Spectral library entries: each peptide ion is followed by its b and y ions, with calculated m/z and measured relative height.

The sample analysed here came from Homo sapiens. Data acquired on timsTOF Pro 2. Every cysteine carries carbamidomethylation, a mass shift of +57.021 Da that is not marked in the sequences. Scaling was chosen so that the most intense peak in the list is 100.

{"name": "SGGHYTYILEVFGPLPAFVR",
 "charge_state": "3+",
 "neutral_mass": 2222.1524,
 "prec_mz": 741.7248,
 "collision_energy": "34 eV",
 "mz": [383.6614,400.2449,421.2558,428.7556,440.2034,496.7455,502.2898,561.2667,589.3456,603.2521,610.8010,702.4297,712.8459,761.3723,766.3155,799.4825,856.5040,861.4849,879.3995,992.4836,1003.5724,1102.6407,1121.5262,1220.5946,1231.6833,1344.7675,1367.6631],
 "abundance": [30,41,19,51,32,51,23,44,19,17,34,26,42,37,16,25,100,23,46,14,58,35,30,28,12,16,18],
 "ann": ["b(7)++","y(7)++","y(3)","y(8)++","b(8)++","b(9)++","y(9)++","b(10)++","y(5)","b(6)","b(11)++","y(6)","b(13)++","b(14)++","b(7)","y(7)","y(8)","y(15)++","b(8)","b(9)","y(9)","y(10)","b(10)","b(11)","y(11)","y(12)","b(12)"]}

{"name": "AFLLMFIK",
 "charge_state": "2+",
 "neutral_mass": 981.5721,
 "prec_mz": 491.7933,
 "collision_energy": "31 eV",
 "mz": [260.1969,332.1969,407.2653,538.3058,651.3898,723.3898,764.4739,911.5423],
 "abundance": [49,43,64,52,100,26,76,59],
 "ann": ["y(2)","b(3)","y(3)","y(4)","y(5)","b(6)","y(6)","y(7)"]}

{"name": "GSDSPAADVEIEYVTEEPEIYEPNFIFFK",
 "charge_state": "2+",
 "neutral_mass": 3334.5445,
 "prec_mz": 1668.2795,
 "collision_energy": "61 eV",
 "mz": [294.1812,441.2496,515.2096,586.2467,701.2737,800.3421,912.4978,929.3847,1041.5404,1042.4688,1171.5114,1204.6038,1334.5747,1433.6431,1663.7334],
 "abundance": [8,100,22,64,38,76,49,40,41,43,71,80,47,54,29],
 "ann": ["y(2)","y(3)","b(6)","b(7)","b(8)","b(9)","y(7)","b(10)","y(8)","b(11)","b(12)","y(9)","b(13)","b(14)","b(16)"]}

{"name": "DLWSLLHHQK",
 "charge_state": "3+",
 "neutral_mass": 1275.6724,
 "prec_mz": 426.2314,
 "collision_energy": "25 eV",
 "mz": [388.2323,412.2303,431.7483,524.7880,549.2892,662.3733,728.3978,775.4573,862.4894],
 "abundance": [100,36,46,62,48,73,40,34,46],
 "ann": ["y(6)++","y(3)","y(7)++","y(8)++","y(4)","y(5)","b(6)","y(6)","y(7)"]}

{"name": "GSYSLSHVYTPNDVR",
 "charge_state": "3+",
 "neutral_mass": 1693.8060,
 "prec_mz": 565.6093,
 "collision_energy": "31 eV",
 "mz": [274.1874,300.6586,389.2143,503.2572,550.7778,594.2938,600.3100,650.8359,694.3519,701.3577,732.3311,775.8835,831.3995,864.4210,963.4894,994.4629,1095.5105,1100.5483,1187.5803],
 "abundance": [59,34,26,53,80,42,72,49,78,52,33,100,36,65,42,20,17,16,18],
 "ann": ["y(2)","y(5)++","y(3)","y(4)","y(9)++","y(10)++","y(5)","y(11)++","y(12)++","y(6)","b(7)","y(13)++","b(8)","y(7)","y(8)","b(9)","b(10)","y(9)","y(10)"]}

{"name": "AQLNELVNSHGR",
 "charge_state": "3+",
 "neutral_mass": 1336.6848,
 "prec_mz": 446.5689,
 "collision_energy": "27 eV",
 "mz": [232.1404,369.1993,391.7170,427.2299,456.2314,456.2383,553.7831,569.8018,570.2743,669.3427,669.3566,782.4268,882.4680,911.4694,1025.5123],
 "abundance": [64,58,72,5,63,62,100,61,88,94,42,40,25,41,18],
 "ann": ["y(2)","y(3)","y(7)++","b(4)","y(4)","y(8)++","b(10)++","y(10)++","y(5)","y(6)","b(6)","y(7)","b(8)","y(8)","y(9)"]}

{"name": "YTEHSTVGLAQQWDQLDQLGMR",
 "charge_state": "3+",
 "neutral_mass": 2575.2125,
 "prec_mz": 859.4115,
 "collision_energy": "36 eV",
 "mz": [363.1809,394.1609,476.2650,480.7502,494.7404,530.2589,531.2198,594.2882,604.3235,618.2518,631.3033,658.3175,695.3326,719.2995,719.3505,751.3572,759.3619,794.8805,808.8706,818.3679,832.4346,851.4225,872.8999,875.3894,879.9332,929.4420,929.4674,960.4931,986.9554,988.4734,1050.9847,1059.5105,1075.5200,1107.5267,1136.0375,1187.5691,1201.5577,1261.5994,1315.6277,1389.6580,1517.7166],
 "abundance": [76,38,21,45,42,57,29,98,49,29,34,29,100,28,90,54,29,27,41,66,72,20,56,73,41,66,29,64,26,60,25,37,76,27,28,48,45,35,17,3,18],
 "ann": ["y(3)","b(3)","y(4)","y(8)++","b(9)++","b(10)++","b(4)","b(11)++","y(5)","b(5)","y(10)++","b(12)++","y(11)++","b(6)","y(6)","b(13)++","y(12)++","y(13)++","b(14)++","b(7)","y(7)","y(14)++","b(15)++","b(8)","y(15)++","b(16)++","y(16)++","y(8)","b(17)++","b(9)","b(18)++","b(10)","y(9)","b(19)++","b(20)++","b(11)","b(21)++","y(10)","b(12)","y(11)","y(12)"]}

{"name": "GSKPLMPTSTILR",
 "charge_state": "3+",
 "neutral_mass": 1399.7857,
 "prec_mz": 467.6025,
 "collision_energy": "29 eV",
 "mz": [401.2871,459.7575,483.2926,502.3347,589.3668,614.3331,690.4145,787.4672],
 "abundance": [62,72,38,32,100,44,44,56],
 "ann": ["y(3)","y(8)++","b(5)","y(4)","y(5)","b(6)","y(6)","y(7)"]}

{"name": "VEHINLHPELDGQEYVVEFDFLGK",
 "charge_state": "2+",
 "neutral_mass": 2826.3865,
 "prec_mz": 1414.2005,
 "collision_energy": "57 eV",
 "mz": [147.1128,464.2867,706.3882,726.3821,843.4471,1473.7261,1530.7474],
 "abundance": [10,100,67,51,55,67,86],
 "ann": ["y(1)","y(4)","b(6)","y(6)","b(7)","y(12)","y(13)"]}

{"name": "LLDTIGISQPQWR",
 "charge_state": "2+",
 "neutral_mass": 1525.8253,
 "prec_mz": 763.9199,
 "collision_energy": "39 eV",
 "mz": [342.2024,361.1983,443.2500,556.3341,586.3096,613.3555,714.3682,726.4396,801.4002,813.4716,914.4843,941.5302,971.5057,1084.5898,1185.6375,1300.6644,1413.7485],
 "abundance": [9,10,18,10,43,26,13,16,42,12,27,6,100,37,12,8,10],
 "ann": ["b(3)","y(2)","b(4)","b(5)","y(4)","b(6)","y(5)","b(7)","y(6)","b(8)","y(7)","b(9)","y(8)","y(9)","y(10)","y(11)","y(12)"]}

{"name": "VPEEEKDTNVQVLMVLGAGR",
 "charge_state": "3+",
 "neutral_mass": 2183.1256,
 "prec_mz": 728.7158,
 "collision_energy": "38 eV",
 "mz": [303.1775,326.1711,360.1990,408.7416,455.2137,473.2831,521.7380,571.2722,572.3515,584.2562,635.3015,684.8357,703.3920,712.3512,741.3777,800.9456,806.8980,816.4760,827.3781,865.4669,915.5444,928.4258,929.9882,941.4850,994.5095,1042.4688,1043.0359,1043.6030,1141.5371,1142.6714,1269.5957,1357.7621,1368.6642],
 "abundance": [35,30,38,35,17,41,31,26,21,7,68,26,100,15,18,23,8,51,21,18,35,10,17,17,16,19,16,29,23,13,7,21,12],
 "ann": ["y(3)","b(3)","y(4)","y(8)++","b(4)","y(5)","b(9)++","b(10)++","y(6)","b(5)","b(11)++","b(12)++","y(7)","b(6)","b(13)++","y(15)++","b(14)++","y(8)","b(7)","y(16)++","y(9)","b(8)","y(17)++","b(17)++","y(18)++","b(9)","y(19)++","y(10)","b(10)","y(11)","b(11)","y(13)","b(12)"]}

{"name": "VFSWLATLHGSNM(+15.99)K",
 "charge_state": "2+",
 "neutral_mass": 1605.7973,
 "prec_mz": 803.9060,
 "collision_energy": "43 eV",
 "mz": [247.1441,334.1761,408.1911,495.2231,520.2554,552.2446,633.3395,689.3035,704.3766,802.3876,805.4243,903.4353,974.4724,1055.5673,1087.5564,1112.5887,1273.6357,1313.6637,1360.6678,1460.6991],
 "abundance": [38,73,37,36,42,57,59,81,32,39,66,63,100,36,40,30,33,25,25,20],
 "ann": ["b(2)","b(3)","y(3)","y(4)","b(4)","y(5)","b(5)","y(6)","b(6)","y(7)","b(7)","y(8)","y(9)","b(9)","y(10)","b(10)","y(11)","b(12)","y(12)","b(13)"]}

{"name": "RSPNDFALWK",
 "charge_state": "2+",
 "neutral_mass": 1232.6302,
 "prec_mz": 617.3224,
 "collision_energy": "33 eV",
 "mz": [333.1921,446.2762,455.2361,517.3133,570.2631,664.3817,717.3315,788.3686,901.4526,990.5043,1087.5320],
 "abundance": [50,100,38,57,33,32,34,55,66,20,27],
 "ann": ["y(2)","y(3)","b(4)","y(4)","b(5)","y(5)","b(6)","b(7)","b(8)","y(8)","b(9)"]}

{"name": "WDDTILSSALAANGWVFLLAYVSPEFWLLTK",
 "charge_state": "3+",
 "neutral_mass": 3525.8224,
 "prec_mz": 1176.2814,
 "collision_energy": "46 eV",
 "mz": [518.1882,631.2722,744.3563,1033.5717,1102.5415,1120.6038],
 "abundance": [44,21,90,38,100,62],
 "ann": ["b(4)","b(5)","b(6)","y(8)","b(10)","y(9)"]}